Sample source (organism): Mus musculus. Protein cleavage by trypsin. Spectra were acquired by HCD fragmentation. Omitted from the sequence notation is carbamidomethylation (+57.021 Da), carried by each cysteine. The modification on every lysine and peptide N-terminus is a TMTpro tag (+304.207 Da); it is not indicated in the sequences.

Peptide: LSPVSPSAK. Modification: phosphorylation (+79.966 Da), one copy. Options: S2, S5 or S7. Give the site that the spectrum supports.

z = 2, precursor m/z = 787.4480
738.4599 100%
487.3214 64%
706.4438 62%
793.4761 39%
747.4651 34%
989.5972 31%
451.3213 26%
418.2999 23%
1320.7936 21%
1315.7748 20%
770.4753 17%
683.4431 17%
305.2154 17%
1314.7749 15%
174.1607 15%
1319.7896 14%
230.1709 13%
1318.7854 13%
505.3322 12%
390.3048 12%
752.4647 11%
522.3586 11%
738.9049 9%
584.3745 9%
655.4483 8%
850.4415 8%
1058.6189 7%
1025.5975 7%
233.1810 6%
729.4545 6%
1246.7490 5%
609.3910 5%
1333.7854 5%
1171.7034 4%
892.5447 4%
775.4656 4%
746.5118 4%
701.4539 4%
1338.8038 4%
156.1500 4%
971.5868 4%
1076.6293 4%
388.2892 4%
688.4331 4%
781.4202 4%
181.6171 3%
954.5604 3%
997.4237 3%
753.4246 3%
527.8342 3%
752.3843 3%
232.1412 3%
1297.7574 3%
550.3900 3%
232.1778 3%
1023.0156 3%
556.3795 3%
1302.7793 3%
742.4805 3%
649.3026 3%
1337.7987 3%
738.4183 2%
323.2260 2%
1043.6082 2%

A modification at S2 accounts for y5 at 793.4761, y6 at 892.5447 and y7 at 989.5972, whereas one at S5 does not. The observation of y4 at 706.4438, y5 at 793.4761 and y7 at 989.5972 is consistent with S2 and inconsistent with S7. LS(ph)PVSPSAK, with S2 as the site.

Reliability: high, 99%
What each peak is:
451.3213	y1
522.3586	y2
609.3910	y3
706.4438	y4
793.4761	y5
892.5447	y6
989.5972	y7
418.2999	b1
781.4202	b4
505.3322	y2-NH3
688.4331	y4-H2O
775.4656	y5-H2O
971.5868	y7-H2O
1058.6189	y8-H3PO4
487.3214	b2-H3PO4
584.3745	b3-H3PO4
683.4431	b4-H3PO4
770.4753	b5-H3PO4
850.4415	b5-H2O
954.5604	b7-H3PO4
1025.5975	b8-H3PO4
390.3048	a1
753.4246	a4
738.4599	parent-H3PO4++
305.2154	cleaved tag